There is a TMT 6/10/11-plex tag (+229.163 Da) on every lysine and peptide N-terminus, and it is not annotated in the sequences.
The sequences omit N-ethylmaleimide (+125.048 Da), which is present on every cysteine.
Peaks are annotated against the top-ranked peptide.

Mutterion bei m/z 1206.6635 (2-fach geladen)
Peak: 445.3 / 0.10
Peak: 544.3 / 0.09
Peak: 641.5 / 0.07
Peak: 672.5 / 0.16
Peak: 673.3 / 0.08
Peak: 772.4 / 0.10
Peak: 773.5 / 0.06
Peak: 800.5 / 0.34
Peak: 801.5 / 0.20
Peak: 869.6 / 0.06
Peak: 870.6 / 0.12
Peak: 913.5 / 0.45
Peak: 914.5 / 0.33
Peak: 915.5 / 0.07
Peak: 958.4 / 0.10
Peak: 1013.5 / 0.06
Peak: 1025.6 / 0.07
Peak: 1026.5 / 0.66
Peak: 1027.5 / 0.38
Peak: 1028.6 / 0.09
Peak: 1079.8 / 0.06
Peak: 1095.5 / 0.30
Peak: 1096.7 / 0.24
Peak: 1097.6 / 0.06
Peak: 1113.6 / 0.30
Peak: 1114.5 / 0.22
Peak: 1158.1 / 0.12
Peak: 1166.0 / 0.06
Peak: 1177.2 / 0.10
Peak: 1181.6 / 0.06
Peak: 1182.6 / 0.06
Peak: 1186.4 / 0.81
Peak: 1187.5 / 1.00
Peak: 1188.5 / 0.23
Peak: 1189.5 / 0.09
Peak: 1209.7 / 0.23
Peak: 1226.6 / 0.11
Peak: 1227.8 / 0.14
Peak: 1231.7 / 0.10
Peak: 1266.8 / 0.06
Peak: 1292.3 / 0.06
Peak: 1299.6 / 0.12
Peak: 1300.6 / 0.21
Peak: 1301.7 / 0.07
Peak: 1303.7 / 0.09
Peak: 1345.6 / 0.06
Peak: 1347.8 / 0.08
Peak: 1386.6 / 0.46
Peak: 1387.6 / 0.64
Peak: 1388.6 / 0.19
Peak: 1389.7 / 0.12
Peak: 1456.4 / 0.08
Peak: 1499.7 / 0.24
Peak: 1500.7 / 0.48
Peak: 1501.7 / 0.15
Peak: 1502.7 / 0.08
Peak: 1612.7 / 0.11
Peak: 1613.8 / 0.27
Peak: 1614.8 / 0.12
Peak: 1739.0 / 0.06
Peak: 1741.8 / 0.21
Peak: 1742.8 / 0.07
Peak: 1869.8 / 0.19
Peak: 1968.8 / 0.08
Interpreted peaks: b2 445.3 | b3 544.3 | b4 672.5 | b4+i 673.3 | y7 or a5 772.4 | b5 800.5 | b5+i 801.5 | b6 913.5 | b6+i 914.5 | y8 958.4 | b7 1026.5 | b7+i 1027.5 | b8-H2O 1095.5 | b8-H2O+i 1096.7 | b8 1113.6 | b8+i 1114.5 | y10 1186.4 | b9-NH3 1209.7 | b9 1226.6 | y11 1299.6 | y12 1386.6 | y13 1499.7 | y14 1612.7
Call: SQVQQLISLPMWMGLQPAR (prob. 99%)
Modified residues: only the fixed ones
Molecular formula: C105[13C]4H179N28[15N]O28S2
Calculated monoisotopic mass: 2411.3020 Da
Precursor mass error: +4.3 ppm
Intensity explained: 50%
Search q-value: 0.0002
Residues the ladder does not order: S1-Q2, P10-M11, W12-R19

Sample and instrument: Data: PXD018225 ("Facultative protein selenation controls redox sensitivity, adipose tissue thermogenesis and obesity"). The biological source of the sample is Mus musculus. Enzymatic digestion was performed using trypsin. Spectra were recorded on LTQ Orbitrap Velos using CID fragmentation. Fragment tolerance: 0.5 m/z.